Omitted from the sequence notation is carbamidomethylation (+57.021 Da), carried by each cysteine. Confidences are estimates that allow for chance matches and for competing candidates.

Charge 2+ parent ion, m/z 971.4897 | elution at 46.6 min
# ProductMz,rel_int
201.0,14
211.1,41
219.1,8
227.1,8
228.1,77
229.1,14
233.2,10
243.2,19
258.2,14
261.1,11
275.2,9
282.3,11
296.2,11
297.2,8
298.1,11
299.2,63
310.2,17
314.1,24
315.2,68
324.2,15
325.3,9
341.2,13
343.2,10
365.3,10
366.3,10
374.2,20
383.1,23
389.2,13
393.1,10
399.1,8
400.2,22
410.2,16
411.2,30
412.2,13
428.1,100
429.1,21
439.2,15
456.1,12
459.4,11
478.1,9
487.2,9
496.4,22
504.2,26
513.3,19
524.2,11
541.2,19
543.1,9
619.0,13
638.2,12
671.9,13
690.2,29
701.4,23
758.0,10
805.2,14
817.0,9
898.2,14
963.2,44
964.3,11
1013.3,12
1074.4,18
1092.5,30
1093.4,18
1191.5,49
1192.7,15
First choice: INAELPIVEGTDADDLEK (almost certain)
Modifications: none; Precursor error: +3.6 ppm; Share of listed intensity explained: 58%; Bonds covered: 12 of 17; Protein match: Sortase D (srtD, P54603); Position in protein: 80-97; Organism: Bacillus subtilis; Measured neutral mass: 1940.965 Da; Order taken from the database: I1-N2, G10-T11, A13-D14, L16-K18
Labelled peaks: [(428.1, "b4"), (228.1, "b2"), (299.2, "b3"), (1191.5, "y11"), (963.2, "y9"), (211.1, "b2-NH3"), (411.2, "b4-NH3"), (1092.5, "y10"), (690.2, "y6"), (504.2, "y4"), (701.4, "y13^2"), (400.2, "a4"), (429.1, "b4+i"), (541.2, "b5"), (513.3, "a5"), (1093.4, "y10+i"), (1074.4, "y10-H2O"), (410.2, "b4-H2O"), (1192.7, "y11+i"), (805.2, "y7"), (389.2, "y3"), (638.2, "b6"), (964.3, "y9+i"), (524.2, "b5-NH3"), (758.0, "y14^2"), (487.2, "y4-NH3")]

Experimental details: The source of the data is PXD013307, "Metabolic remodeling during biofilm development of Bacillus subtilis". In terms of species, the sample is from Bacillus subtilis subsp. subtilis NCIB 3610 = ATCC 6051 = DSM 10. The sample: strain: NCIB 3610; material: pellicle biofilm cells; time: 32 h. Digestion was done with trypsin. Frag. method: HCD. MS2 resolution: low (0.5 m/z tolerance).